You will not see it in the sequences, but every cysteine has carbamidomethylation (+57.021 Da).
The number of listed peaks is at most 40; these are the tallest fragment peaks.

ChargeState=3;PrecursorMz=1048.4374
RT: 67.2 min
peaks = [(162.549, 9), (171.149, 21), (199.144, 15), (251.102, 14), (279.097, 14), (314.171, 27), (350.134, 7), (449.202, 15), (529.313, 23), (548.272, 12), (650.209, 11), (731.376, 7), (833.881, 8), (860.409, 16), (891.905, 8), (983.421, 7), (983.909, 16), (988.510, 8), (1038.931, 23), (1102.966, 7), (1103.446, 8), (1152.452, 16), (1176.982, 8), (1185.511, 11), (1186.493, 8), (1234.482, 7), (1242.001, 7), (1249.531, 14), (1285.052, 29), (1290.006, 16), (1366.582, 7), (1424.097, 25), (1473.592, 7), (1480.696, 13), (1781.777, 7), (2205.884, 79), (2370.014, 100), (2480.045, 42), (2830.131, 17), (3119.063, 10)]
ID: VVDYAQFQES[Phospho]DDADEEYAKESDRPEK (99%)
Formula: C130H192N33O56P | Monoisotopic mass: 3142.2928 Da | Matched intensity: 65% | Bonds covered: 11 of 25 | Neutral mass: 3142.290 Da
Annotation:
529.313,y4
731.376,y6
860.409,y7
988.510,y8
1480.696,y12
833.881,y14++
1781.777,y15
1234.482,y20++
2830.131,y23
199.144,b2
314.171,b3
548.272,b5
983.421,y17-H3PO4++
1152.452,y19-NH3++
2370.014,y20-H3PO4
1185.511,y20-H3PO4++
1249.531,y21-H3PO4++
1290.006,y21-NH3++
1285.052,y22-H3PO4++
1366.582,y23-H3PO4++
1424.097,y24-H3PO4++
171.149,a2
251.102,internal-DY-CO
279.097,internal-DY
350.134,internal-DYA
449.202,internal-VDYA

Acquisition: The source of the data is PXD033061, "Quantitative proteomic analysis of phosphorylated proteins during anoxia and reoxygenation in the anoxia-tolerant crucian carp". The sample was sourced from Carassius carassius. Conditions of this sample: material: brain; extract: phosphopeptides (TiO2 enrichment). Proteins were proteolysed with trypsin. Recorded on Q Exactive.